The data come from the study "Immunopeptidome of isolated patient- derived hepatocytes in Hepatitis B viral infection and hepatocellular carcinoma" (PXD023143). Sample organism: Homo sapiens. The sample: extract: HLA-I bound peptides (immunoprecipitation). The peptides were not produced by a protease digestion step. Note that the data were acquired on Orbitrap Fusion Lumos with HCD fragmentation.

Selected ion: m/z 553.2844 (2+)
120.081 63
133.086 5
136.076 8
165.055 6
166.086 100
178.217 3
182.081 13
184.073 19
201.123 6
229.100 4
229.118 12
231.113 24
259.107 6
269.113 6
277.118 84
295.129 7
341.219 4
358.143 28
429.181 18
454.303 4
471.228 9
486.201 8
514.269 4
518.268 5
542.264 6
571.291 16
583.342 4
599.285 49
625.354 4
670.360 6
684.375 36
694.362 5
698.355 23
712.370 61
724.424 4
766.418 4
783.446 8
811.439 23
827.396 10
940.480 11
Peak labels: 166.086 is y1, 295.129 is y2, 471.228 is b4, 542.264 is b5, 599.285 is b6, 712.370 is b7, 811.439 is b8, 940.480 is b9, 277.118 is y2-H2O, 694.362 is b7-H2O, 514.269 is a5, 571.291 is a6, 684.375 is a7, 783.446 is a8, 201.123 is int VE-CO, 229.100 is int PM, 229.118 is int VE, 341.219 is int AGLV, 358.143 is int PME, 429.181 is int PMEA, 486.201 is int PMEAG, 120.081 is immonium F
Top candidate: LPMEAGLVEF
Chance of being right: 99%
Modifications: none; Elemental formula: C51H80N10O15S; Error: +1.5 ppm; Share of listed intensity explained: 78%; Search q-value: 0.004; Protein: Lysophosphatidylcholine acyltransferase 2 (LPCAT2, Q7L5N7); Residues: 337-346